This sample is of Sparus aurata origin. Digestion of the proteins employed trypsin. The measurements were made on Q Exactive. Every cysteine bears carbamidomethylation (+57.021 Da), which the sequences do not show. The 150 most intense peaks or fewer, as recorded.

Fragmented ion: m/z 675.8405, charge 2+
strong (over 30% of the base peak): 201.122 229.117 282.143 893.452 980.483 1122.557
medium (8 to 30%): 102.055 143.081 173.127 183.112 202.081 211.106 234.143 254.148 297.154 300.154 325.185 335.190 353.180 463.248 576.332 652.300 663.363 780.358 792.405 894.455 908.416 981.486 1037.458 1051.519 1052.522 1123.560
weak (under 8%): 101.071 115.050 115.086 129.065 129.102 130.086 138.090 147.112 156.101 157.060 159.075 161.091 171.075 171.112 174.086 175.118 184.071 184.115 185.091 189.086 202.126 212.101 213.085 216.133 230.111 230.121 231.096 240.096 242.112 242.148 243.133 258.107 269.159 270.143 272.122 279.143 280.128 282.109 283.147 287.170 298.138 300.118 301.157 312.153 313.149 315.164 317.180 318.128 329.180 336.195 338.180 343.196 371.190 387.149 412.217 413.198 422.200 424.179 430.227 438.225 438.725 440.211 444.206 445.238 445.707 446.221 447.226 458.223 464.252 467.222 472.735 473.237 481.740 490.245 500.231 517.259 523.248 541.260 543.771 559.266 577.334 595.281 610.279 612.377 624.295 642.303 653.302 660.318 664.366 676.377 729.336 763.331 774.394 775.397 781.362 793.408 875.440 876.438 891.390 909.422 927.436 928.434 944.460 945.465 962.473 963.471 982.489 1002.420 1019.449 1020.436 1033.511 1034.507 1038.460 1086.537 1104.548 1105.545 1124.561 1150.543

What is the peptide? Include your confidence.
  EVAASTESLQTSK, 99%

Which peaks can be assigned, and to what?
101.071 immonium Q
102.055 a1+
115.086 int. AA-CO
129.102 y1-H2O+
130.086 y1-NH3+
143.081 int. AA
147.112 y1+
159.075 int. AS
161.091 int. ST-CO
171.075 int. ST-H2O
171.112 int. VA
189.086 int. ST
201.122 a2+
202.126 a2+ isotope
211.106 b2-H2O+
212.101 int. QT-H2O
213.085 int. TE-H2O
216.133 y2-H2O+
229.117 b2+
230.111 int. QT
230.121 b2+ isotope
231.096 int. TE
234.143 y2+
242.148 int. LQ
282.143 b3-H2O+
283.147 b3-H2O+ isotope
300.118 int. STE-H2O
300.154 b3+
301.157 b3+ isotope
317.180 y3-H2O+
318.128 int. STE
329.180 int. SLQ
335.190 y3+
336.195 y3+ isotope
343.196 a4+
353.180 b4-H2O+
371.190 b4+
430.227 a5+
438.225 y8-H2O++
438.725 y8-H2O++ isotope
440.211 b5-H2O+
445.238 y4-H2O+
446.221 y4-NH3+
447.226 y4-NH3+ isotope
458.223 b5+
463.248 y4+
464.252 y4+ isotope
481.740 y9-H2O++
517.259 y10-H2O++
541.260 b6-H2O+
559.266 b6+
576.332 y5+
577.334 y5+ isotope
663.363 y6+
664.366 y6+ isotope
774.394 y7-H2O+
775.397 y7-H2O+ isotope
792.405 y7+
793.408 y7+ isotope
875.440 y8-H2O+
876.438 y8-H2O+ isotope
893.452 y8+
894.455 y8+ isotope
962.473 y9-H2O+
963.471 y9-H2O+ isotope
980.483 y9+
981.486 y9+ isotope
982.489 y9+ 2nd isotope
1033.511 y10-H2O+
1034.507 y10-H2O+ isotope
1051.519 y10+
1052.522 y10+ isotope
1104.548 y11-H2O+
1105.545 y11-H2O+ isotope
1122.557 y11+
1123.560 y11+ isotope
1124.561 y11+ 2nd isotope
Likely interfering peptide: NSIEQQGQEYR (2+, m/z 676.32): y1+ 175.118, b2+ 202.081, b3+ 315.164, y2+ 338.180, b4+ 444.206, y3+ 467.222, y4+ 595.281, y5+ 652.300, y6+ 780.358, y7+ 908.416, y8+ 1037.458, y9+ 1150.543